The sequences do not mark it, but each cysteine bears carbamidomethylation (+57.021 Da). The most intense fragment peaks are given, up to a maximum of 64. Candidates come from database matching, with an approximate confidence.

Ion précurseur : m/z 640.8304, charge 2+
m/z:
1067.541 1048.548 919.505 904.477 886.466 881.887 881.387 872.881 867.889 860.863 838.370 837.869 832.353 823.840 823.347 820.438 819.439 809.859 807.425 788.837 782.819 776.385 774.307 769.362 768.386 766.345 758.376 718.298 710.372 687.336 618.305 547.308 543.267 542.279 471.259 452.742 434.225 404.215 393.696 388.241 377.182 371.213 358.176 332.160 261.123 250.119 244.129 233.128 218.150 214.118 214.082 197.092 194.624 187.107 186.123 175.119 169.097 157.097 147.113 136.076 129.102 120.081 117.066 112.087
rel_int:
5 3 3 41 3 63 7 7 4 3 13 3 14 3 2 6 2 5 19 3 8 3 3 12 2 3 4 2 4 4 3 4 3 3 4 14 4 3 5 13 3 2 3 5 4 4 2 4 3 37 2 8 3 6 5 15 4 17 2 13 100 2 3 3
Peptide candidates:
#1 VNYPPYISEAK (prob. 0.99)
Monoisotopic mass: 1279.6449 Da
Precursor mass error: +1.1 ppm
Neutral mass: 1279.646 Da
Peptide ends: one end was not made by the enzyme
Residues the ladder does not order: V1-N2, S8-E9
Fragment ions: 129.102 -> y1-H2O, 136.076 -> immonium Y, 147.113 -> y1, 186.123 -> a2, 197.092 -> b2-NH3, 214.118 -> b2, 218.150 -> y2, 358.176 -> YPP internal, 377.182 -> b3, 404.215 -> y7²⁺, 434.225 -> y4, 452.742 -> y8²⁺, 471.259 -> PPYI internal, 547.308 -> y5, 687.336 -> PPYISE internal, 710.372 -> y6, 807.425 -> y7, 886.466 -> y8-H2O, 904.477 -> y8, 1067.541 -> y9

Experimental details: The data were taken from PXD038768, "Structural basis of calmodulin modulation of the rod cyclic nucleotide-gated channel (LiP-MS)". In terms of species, the sample is from Bos taurus. Sample conditions: material: rod outer segment membranes. The proteins underwent trypsin digestion. Precursors were fragmented using HCD; instrument: Orbitrap Exploris 480.